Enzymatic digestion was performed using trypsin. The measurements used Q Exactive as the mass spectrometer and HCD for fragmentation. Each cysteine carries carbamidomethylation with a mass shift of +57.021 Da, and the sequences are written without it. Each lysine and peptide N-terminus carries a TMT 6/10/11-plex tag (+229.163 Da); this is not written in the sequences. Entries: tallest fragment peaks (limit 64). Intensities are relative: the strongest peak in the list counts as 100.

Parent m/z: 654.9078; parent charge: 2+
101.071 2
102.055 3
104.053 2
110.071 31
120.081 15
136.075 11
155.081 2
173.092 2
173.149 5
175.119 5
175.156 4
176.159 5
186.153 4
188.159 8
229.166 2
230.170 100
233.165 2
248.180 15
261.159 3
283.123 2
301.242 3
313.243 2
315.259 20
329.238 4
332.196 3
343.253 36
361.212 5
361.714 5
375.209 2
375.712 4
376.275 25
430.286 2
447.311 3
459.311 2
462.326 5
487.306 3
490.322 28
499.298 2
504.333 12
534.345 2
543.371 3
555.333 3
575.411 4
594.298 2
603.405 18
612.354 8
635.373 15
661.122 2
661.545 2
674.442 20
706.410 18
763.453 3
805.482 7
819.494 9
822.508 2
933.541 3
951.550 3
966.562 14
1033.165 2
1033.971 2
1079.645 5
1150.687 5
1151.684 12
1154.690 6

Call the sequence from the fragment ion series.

Taking the precursor at m/z 654.9078 with its charge of 2+, we get a neutral mass of 1307.801 Da.

y series, read from the C-terminus, starting from water plus a proton (19.018):
y1 376.275: +357.257 = K(+229.16)
y2 504.333: +128.058 = Q
y3 635.373: +131.040 = M
y4 706.410: +71.037 = A
y5 819.494: +113.084 = L/I
y6 966.562: +147.068 = F
From the last y ion up to MH+: 342.25 = L/I with the terminal +229.16

b series read N-terminus first; origin at a proton (1.007):
b1 343.253: +342.246 = L/I with the terminal +229.16
b2 490.322: +147.069 = F
b3 603.405: +113.083 = L/I
b4 674.442: +71.037 = A
b5 805.482: +131.040 = M
b6 933.541: +128.059 = Q
Delta (MH+ - H2O - last b): 357.26 = K(+229.16)

The sequence assigned to this spectrum is LFLAMQK, and its computed mass is 1307.804 Da. Note that the steps do not separate L from I.

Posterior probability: 0.99
Explained peaks: 230.170 cleaved tag; 343.253 b1+; 490.322 b2+; 376.275 y1+; 674.442 b4+; 315.259 a1+; 706.410 y4+; 603.405 b3+; 120.081 imm(F); 635.373 y3+; 966.562 y6+; 504.333 y2+; 819.494 y5+; 805.482 b5+; 462.326 a2+; 575.411 a3+; 261.159 internal FL; 933.541 b6+; 332.196 internal FLA; 487.306 y2-NH3+; 233.165 internal FL-CO; 104.053 imm(M); 101.071 imm(Q)